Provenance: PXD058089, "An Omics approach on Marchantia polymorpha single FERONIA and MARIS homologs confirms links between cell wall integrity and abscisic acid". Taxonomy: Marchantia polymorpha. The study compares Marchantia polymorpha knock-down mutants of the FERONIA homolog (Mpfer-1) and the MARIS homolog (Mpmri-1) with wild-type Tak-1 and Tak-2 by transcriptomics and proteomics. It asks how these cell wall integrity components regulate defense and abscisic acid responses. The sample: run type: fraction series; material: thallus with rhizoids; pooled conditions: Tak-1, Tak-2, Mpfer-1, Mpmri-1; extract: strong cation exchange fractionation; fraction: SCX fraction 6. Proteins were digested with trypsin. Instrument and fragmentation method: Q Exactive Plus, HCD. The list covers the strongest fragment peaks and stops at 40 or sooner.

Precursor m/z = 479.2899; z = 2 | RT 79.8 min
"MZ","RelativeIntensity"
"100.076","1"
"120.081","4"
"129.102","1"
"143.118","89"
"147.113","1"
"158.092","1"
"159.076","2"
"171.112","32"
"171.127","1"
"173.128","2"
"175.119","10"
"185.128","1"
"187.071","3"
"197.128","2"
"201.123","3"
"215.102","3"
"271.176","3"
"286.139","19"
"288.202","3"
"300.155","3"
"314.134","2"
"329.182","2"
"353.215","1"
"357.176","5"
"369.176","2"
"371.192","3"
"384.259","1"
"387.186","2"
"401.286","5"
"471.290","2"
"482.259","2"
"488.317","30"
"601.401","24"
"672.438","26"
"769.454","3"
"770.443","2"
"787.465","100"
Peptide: AVDALSLLR [0.99]
Chemical formula: C42H76N12O13
Precursor error: -0.2 ppm
Matched intensity: 95%
Bond coverage: 7 of 8
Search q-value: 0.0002
Stretches of unproven order: A1-V2
Annotation:
- y7, 787.465
- a2, 143.118
- b2, 171.112
- y4, 488.317
- y6, 672.438
- y5, 601.401
- b3, 286.139
- y1, 175.119
- y3, 401.286
- b4, 357.176
- int. VD, 215.102
- int. DAL, 300.155
- y7-18, 769.454
- int. DA, 187.071
- int. LS, 201.123
- y2, 288.202
- y2-17, 271.176
- y7-17, 770.443
- int. DA-28, 159.076
- a4, 329.182
- int. DALS, 387.186
- y4-17, 471.290
- int. LS-28, 173.128
- y1-17, 158.092
- y3-17, 384.259
- int. AL, 185.128